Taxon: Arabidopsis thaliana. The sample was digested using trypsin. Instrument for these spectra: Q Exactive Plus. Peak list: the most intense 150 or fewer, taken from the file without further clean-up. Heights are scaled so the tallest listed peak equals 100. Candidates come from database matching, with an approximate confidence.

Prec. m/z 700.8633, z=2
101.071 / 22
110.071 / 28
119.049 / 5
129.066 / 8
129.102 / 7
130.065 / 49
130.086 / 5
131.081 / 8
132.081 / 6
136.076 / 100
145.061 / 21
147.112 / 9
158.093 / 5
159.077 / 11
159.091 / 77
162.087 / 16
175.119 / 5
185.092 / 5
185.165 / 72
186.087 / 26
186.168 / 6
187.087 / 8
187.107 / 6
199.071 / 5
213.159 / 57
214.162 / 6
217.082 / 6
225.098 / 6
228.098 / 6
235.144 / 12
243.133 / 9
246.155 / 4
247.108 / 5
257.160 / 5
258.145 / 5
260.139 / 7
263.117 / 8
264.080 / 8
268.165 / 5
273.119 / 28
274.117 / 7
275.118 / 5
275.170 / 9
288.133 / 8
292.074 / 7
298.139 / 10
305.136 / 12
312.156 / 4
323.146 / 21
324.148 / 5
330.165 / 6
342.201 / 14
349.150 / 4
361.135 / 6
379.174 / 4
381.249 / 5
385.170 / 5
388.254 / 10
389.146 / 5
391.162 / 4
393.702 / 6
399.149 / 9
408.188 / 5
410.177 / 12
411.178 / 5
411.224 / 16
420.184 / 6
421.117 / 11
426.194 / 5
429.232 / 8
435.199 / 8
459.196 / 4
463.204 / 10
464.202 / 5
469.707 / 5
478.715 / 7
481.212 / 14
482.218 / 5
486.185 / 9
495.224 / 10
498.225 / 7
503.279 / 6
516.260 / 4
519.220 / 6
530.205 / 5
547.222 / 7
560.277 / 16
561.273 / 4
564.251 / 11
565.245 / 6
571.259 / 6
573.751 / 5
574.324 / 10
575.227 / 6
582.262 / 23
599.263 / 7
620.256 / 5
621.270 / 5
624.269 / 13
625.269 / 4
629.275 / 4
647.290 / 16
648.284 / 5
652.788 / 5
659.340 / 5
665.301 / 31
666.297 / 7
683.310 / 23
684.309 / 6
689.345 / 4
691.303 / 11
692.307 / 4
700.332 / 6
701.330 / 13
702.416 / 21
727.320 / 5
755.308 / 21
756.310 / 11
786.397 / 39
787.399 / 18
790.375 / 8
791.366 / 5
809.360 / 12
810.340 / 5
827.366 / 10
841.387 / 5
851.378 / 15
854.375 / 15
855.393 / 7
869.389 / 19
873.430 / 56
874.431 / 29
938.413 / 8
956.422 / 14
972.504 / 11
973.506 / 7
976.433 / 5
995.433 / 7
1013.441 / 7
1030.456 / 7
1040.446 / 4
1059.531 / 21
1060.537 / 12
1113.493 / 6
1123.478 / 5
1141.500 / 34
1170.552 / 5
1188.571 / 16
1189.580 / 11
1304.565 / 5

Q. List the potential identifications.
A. VLESVSPDADIQK (fairly high)

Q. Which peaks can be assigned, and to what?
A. 101.071 (Imm-Q), 129.102 (y1-H2O), 130.086 (y1-NH3), 147.112 (y1), 185.165 (a2), 186.168 (a2 M+1), 213.159 (b2), 214.162 (b2 M+1), 257.160 (y2-H2O), 258.145 (y2-NH3), 275.170 (y2), 312.156 (LES-H2O internal), 330.165 (LES internal), 342.201 (b3), 388.254 (y3), 393.702 (y7^2), 399.149 (PDAD internal), 411.224 (b4-H2O), 429.232 (b4), 503.279 (y4), 574.324 (y5), 689.345 (y6), 786.397 (y7), 787.399 (y7 M+1), 873.430 (y8), 874.431 (y8 M+1), 972.504 (y9), 973.506 (y9 M+1), 1059.531 (y10), 1060.537 (y10 M+1), 1170.552 (y11-H2O), 1188.571 (y11), 1189.580 (y11 M+1)
Another precursor seems to contribute: ASSDWVMESM[Oxidation]NK, charge 2, m/z 700.79; its peaks: 159.077 (b2), 361.135 (b4), 408.188 (y3), 495.224 (y4), 624.269 (y5), 755.308 (y6), 854.375 (y7), 1040.446 (y8)